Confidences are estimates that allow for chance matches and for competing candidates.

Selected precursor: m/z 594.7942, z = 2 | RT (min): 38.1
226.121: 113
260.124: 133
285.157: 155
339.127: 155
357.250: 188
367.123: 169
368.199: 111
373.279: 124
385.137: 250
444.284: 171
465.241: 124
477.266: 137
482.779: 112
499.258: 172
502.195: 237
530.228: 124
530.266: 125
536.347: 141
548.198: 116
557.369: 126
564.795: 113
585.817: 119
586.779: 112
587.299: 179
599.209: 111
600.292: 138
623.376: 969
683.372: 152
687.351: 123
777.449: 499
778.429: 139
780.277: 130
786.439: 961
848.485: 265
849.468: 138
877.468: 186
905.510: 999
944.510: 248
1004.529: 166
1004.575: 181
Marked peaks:
  373.279 y3
  536.347 y4
  623.376 y5
  786.439 y6
  944.510 y8
  530.266 y9++
  385.137 b4-H2O
  548.198 b5-H2O
  477.266 internal SYIL
Assignment: EDGTYSYILK
Probability: 0.99
Competing matches: n/a
Theoretical neutral mass: 1187.5710 Da
Mass error: +2.4 ppm
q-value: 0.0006
Neutral mass: 1187.574 Da
Residues the ladder does not order: G3-T4, I8-K10

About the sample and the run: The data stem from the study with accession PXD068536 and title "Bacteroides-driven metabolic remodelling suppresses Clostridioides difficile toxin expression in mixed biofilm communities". The biological material was derived from Phocaeicola dorei CL02T00C15. The sample: strain: CL02T00C15; medium: SAB+ broth. For digestion, trypsin was used. The spectra were recorded on timsTOF Pro.